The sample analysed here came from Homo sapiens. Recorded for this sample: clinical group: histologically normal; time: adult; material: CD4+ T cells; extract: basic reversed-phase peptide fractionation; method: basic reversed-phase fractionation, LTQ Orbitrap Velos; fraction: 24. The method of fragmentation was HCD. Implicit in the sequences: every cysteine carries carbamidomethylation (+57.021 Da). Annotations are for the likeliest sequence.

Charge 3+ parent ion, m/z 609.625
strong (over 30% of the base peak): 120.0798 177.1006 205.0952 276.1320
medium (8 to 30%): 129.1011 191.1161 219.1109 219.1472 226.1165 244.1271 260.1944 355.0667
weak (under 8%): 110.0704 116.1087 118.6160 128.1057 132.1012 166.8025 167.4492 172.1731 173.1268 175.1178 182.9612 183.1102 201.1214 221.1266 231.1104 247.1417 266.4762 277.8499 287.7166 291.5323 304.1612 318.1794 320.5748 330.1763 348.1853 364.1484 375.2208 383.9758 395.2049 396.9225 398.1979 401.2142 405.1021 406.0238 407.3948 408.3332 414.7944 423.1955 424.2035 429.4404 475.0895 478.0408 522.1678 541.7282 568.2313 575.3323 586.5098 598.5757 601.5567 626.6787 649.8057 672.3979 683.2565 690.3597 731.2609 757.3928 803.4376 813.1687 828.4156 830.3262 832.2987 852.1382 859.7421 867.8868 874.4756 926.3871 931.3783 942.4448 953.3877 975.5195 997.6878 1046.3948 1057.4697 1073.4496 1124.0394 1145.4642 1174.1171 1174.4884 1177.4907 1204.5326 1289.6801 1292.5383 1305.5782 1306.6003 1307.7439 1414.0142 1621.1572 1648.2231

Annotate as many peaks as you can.
y1 +I	132.10
y2 +K	260.19
y3 +D	375.22
y5 +TV	575.33
y6 +D	690.36
y8 +DH	942.44
y9 +D	1057.47
y10 +F	1204.53
y11 +T	1305.58
b2 +GF	205.10
b3 +A	276.13
b4 +F	423.20
a2	177.10
a4	395.20
internal-VT-CO	173.13
internal-VT-H2O	183.11
internal-FA-CO	191.12
internal-VT	201.12
internal-FA	219.11
internal-FV-CO	219.15
internal-DK	244.13
internal-FV	247.14
internal-AFV	318.18
internal-TFD	364.15
H immonium	110.07
F immonium	120.08

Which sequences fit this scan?
GFAFVTFDDHDTVDKI - 99%

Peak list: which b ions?
b2, b3 and b4.

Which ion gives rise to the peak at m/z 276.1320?
The identity of the m/z 276.1320 peak is b3: the first 3 residues (GFA), charge 1+.

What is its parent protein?
Heterogeneous nuclear ribonucleoprotein A3 (HNRNPA3, P51991), residues 168 to 183.